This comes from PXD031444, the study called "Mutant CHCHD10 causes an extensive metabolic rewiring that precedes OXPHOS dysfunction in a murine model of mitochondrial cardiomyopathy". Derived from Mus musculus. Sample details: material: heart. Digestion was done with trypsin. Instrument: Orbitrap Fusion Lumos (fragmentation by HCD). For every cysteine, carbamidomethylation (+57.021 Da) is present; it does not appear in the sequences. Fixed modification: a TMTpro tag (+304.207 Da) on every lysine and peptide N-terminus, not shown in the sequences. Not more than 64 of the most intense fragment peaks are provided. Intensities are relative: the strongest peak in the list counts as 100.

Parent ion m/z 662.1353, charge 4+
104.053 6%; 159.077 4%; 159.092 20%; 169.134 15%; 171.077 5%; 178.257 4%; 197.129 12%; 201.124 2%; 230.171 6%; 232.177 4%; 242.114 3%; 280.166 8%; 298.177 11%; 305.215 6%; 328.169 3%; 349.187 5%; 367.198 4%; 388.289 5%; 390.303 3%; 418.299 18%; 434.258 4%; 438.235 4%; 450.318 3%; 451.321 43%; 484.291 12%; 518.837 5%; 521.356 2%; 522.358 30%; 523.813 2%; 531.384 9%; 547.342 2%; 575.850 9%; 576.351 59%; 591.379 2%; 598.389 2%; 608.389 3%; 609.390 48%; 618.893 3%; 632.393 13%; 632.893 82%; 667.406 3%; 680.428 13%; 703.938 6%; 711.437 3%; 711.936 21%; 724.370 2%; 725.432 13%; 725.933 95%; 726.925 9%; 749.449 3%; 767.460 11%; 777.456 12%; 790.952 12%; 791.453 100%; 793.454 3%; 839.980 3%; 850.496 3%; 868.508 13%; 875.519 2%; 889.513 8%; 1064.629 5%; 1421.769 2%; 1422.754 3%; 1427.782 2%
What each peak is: y1 451.32, y2 522.36, y3 609.39, y4 680.43, y5 767.46, y6 868.51, y7^2 484.29, y8 1064.63, b1 434.26, b2 547.34, b4^2 518.84, b5^2 576.35, b6^2 632.89, b7^2 725.93, b8^2 791.45, b9^2 839.98, b10^2 889.51, y3-H2O 591.38, y5-H2O 749.45, y6-H2O 850.50, y8-H2O^2 523.81, int SA 159.08, int PV-CO 169.13, int PV 197.13, int VT 201.12, int PVT-H2O 280.17, int PVT 298.18, int MPV 328.17, imm(M) 104.05, imm(W) 159.09, cleaved tag 305.22
ID: ELGKDIWMPVTSASAK - 99%
PTMs: only the fixed ones
Elemental formula: C101[13C]21H200N22[15N]6O33S
Error: +1.5 ppm
Bond coverage: 14 of 15
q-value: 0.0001
Source protein: Titin (Ttn, A2ASS6)
Residues: 18742-18757
Taxon: Mus musculus
Measured neutral mass: 2644.512 Da
Order not shown by the fragments: G3-K4